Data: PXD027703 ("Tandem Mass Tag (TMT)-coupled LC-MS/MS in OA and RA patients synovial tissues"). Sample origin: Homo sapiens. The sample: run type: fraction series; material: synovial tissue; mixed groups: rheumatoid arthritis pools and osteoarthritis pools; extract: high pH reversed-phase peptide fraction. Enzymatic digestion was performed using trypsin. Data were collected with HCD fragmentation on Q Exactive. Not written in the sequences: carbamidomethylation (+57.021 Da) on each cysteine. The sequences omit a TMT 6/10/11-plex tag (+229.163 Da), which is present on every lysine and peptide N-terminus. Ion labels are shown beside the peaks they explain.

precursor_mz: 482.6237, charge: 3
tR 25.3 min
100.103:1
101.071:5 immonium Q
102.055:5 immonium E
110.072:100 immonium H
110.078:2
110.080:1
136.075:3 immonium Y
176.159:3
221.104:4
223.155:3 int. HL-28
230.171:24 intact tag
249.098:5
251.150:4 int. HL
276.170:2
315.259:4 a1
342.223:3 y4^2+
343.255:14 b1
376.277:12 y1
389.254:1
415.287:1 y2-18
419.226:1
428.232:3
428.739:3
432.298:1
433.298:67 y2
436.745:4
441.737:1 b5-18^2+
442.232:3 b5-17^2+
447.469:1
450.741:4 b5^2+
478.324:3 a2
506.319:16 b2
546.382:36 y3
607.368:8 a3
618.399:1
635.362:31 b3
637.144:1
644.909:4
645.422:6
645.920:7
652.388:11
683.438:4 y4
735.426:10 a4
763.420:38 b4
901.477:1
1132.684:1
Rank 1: LYEQHLGK
Assignment confidence: 0.99
Modified residues: only the fixed ones
Elemental formula: C61[13C]8H110N14[15N]2O17
Precursor mass error: +3.4 ppm
Intensity explained: 86%
Backbone bonds with an ion: 7 of 7
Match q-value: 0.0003
Residues whose order the peaks leave open: none